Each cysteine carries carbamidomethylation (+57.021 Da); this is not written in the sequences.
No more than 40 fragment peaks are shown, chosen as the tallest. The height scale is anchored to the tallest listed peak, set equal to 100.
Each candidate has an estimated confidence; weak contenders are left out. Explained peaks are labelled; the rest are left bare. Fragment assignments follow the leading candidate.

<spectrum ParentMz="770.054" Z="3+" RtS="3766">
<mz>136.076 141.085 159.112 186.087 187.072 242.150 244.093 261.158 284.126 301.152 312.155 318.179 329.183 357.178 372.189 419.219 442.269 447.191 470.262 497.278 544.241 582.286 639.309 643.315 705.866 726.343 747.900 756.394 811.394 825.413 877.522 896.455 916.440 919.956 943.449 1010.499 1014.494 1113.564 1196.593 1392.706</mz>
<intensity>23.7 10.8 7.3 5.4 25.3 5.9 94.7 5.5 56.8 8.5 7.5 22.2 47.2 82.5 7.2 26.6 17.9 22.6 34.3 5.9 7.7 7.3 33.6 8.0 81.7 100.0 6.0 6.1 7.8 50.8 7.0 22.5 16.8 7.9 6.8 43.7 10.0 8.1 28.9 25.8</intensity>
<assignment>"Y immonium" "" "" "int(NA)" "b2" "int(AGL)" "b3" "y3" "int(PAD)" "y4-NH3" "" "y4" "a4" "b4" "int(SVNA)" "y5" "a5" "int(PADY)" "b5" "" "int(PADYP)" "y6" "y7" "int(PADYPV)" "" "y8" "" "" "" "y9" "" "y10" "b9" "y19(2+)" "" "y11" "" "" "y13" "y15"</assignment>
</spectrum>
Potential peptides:
1. DAGLLPADYPVSVNAVSGYTGGGK [very strong, 99%]
Modified residues: none | Backbone bonds with an ion: 15 of 23 | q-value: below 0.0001 | From protein: N-acetyl-gamma-glutamyl-phosphate reductase (argC, Q57DW4) | Position in protein: 131-154 | Neutral mass: 2307.140 Da

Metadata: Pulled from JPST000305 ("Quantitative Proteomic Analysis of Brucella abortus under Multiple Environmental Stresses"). Source organism: Brucella abortus. Sample details: strain: 104-M; material: cells. Protein cleavage by trypsin. Acquisition was done on Q Exactive.